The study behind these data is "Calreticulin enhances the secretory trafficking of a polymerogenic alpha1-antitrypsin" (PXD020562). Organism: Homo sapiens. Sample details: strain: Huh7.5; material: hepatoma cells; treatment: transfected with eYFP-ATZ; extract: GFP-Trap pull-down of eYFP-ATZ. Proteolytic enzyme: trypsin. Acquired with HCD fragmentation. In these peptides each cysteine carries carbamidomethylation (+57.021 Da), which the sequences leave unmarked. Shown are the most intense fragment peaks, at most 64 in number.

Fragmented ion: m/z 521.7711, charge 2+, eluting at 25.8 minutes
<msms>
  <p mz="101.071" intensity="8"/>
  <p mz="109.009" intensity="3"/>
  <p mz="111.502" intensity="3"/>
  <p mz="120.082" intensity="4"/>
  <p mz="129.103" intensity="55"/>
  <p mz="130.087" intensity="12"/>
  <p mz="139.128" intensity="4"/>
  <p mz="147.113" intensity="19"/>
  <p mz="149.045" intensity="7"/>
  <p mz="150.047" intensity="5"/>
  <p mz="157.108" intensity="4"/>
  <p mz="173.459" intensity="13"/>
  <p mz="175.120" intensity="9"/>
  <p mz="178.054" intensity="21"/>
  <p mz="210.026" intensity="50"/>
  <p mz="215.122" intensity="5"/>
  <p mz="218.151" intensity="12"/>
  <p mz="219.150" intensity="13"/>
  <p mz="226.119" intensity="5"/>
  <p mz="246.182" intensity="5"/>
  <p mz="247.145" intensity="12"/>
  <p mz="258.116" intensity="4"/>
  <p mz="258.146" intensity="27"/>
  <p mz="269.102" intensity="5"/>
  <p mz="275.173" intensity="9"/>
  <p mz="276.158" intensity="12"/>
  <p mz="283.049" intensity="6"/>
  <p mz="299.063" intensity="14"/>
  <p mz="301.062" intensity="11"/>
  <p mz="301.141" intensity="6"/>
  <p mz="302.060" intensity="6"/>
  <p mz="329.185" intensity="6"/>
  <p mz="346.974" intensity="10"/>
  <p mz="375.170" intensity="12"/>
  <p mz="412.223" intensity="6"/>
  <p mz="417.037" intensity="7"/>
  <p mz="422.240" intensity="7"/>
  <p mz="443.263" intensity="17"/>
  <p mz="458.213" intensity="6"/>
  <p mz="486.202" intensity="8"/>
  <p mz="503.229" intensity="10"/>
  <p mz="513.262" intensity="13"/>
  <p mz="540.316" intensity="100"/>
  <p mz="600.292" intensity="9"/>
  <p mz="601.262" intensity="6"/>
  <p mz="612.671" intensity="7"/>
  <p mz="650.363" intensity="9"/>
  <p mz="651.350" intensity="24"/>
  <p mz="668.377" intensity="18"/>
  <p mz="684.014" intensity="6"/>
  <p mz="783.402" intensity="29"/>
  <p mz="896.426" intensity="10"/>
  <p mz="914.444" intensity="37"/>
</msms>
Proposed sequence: KMDQPPQAK (confidence 0.99)
Calculated mass: 1041.5277 Da; Precursor error: -0.1 ppm; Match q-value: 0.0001; Protein match: Heat shock 70 kDa protein 4 (HSPA4, P34932); Neutral mass: 1041.528 Da; Order not shown by the fragments: P6-Q7
Fragment annotation:
540.32	y5
129.10	y1-H2O
914.44	y8
783.40	y7
651.35	y6-NH3
147.11	y1
668.38	y6
443.26	y4
513.26	p-NH3++
375.17	b3
130.09	y1-NH3
218.15	y2
896.43	b8
503.23	b4
101.07	imm(Q)
486.20	b4-NH3
329.19	y3-NH3
226.12	internal QP